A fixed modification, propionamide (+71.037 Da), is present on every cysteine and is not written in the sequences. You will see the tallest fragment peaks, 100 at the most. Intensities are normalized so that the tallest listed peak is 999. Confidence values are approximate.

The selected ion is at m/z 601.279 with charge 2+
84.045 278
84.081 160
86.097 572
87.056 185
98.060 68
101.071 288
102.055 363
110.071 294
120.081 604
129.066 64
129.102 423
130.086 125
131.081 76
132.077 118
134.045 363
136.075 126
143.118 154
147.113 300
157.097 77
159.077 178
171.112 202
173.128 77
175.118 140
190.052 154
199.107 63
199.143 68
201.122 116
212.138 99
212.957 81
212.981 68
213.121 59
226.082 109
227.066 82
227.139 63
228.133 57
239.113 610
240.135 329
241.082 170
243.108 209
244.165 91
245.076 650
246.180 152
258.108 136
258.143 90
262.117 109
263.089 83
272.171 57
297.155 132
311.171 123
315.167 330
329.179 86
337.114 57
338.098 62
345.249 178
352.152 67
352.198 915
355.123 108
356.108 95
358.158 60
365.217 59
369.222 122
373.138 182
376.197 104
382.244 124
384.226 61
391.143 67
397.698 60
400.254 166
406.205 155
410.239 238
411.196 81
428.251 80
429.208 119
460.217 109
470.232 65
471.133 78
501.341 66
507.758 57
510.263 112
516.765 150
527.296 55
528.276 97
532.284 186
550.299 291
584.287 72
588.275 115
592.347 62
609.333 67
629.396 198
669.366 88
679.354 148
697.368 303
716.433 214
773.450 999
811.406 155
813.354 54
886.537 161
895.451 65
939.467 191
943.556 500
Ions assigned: 134.045 y1, 263.089 y2, 391.143 y3, 239.113 b2, 352.198 b3, 550.299 b5, 697.368 b6, 811.406 b7, 406.205 b7^2+, 939.467 b8, 470.232 b8^2+, 245.076 y2-H2O, 373.138 y3-H2O, 532.284 b5-H2O, 679.354 b6-H2O, 397.698 b7-NH3^2+, 669.366 a6, 460.217 PTFN internal, 588.275 PTFNQ internal, 84.045 immonium E-H2O, 86.097 immonium L/I, 87.056 immonium N, 101.071 immonium Q, 102.055 immonium E, 110.071 immonium H, 120.081 immonium F
Suggested sequence: THLPTFNQED
Conf.: secure
Not ruled out: none
Modified residues: none | Elemental formula: C52H76N14O19 | Calculated monoisotopic mass: 1200.5411 Da | Share of listed intensity explained: 42% | Backbone bonds with an ion: 7 of 9 | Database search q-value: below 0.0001 | Protein match: Ectonucleotide pyrophosphatase/phosphodiesterase family member 1 (ENPP1, F1MNS5) | Residues: 915-924 | Species: Bos taurus | Observed mass: 1200.543 Da
Further peaks fit a co-eluting peptide: GTVGLGSGAGVVVK, 2+, precursor 600.85. Ions: 147.113 y1, 159.077 b2, 246.180 y2, 258.143 b3, 315.167 b4, 345.249 y3, 428.251 b5, 501.341 y5, 629.396 y7, 716.433 y8, 773.450 y9, 886.537 y10, 943.556 y11

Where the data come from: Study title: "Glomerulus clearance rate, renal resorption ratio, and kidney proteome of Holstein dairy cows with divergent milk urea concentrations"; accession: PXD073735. Material from Bos taurus was analysed. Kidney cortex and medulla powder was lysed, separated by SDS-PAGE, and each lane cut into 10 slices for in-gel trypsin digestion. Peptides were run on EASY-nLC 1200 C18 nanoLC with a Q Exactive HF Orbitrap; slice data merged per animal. Conditions of this sample: strain: German Holstein; material: kidney cortex and medulla; medium: total mixed ration, 15% crude protein. The sample was digested using trypsin. MS used: Q Exactive HF.